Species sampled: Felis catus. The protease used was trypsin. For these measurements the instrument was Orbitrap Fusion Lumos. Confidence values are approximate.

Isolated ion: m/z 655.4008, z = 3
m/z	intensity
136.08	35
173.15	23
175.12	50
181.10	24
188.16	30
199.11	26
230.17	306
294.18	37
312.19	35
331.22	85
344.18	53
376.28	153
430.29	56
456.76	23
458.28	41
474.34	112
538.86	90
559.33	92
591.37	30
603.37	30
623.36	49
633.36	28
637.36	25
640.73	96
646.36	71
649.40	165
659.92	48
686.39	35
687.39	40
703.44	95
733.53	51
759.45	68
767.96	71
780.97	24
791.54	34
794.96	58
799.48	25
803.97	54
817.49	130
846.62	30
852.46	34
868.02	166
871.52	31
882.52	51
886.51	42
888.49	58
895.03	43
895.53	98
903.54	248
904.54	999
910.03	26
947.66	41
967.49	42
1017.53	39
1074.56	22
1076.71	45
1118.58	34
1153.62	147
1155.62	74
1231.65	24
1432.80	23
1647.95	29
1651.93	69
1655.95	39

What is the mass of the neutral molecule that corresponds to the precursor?
Neutral mass: 1963.181 Da; formula: (m/z − 1.00728) × 3.

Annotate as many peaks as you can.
{"376.28": "y(1)", "733.53": "y(2)", "846.62": "y(3)", "947.66": "y(4)", "474.34": "y(4)++", "1076.71": "y(5)", "538.86": "y(5)++", "603.37": "y(6)++", "659.92": "y(7)++", "703.44": "y(8)++", "767.96": "y(9)++", "817.49": "y(10)++", "331.22": "b(1)", "430.29": "b(2)", "559.33": "b(3)", "646.36": "b(4)", "759.45": "b(5)", "888.49": "b(6)", "1017.53": "b(7)", "1118.58": "b(8)", "1231.65": "b(9)", "794.96": "b(10)++", "649.40": "parent-H2O+++", "344.18": "internal-ETL", "230.17": "whole tag"}

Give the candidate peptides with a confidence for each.
1. (+229.16)-TVESLEETLK(+229.16)K(+229.16): 99%

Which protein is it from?
Prostaglandin reductase 1 (PTGR1, A0ABI7WG65), residues 228 to 238.

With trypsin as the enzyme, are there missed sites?
Yes, 1; the enzyme did not cut after K10.

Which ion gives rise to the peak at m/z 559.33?
The signal at m/z 559.33 corresponds to b(3), namely the first 3 residues (TVE), charge 1+.

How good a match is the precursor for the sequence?
The computed m/z is 655.4009; the error is therefore -0.2 ppm.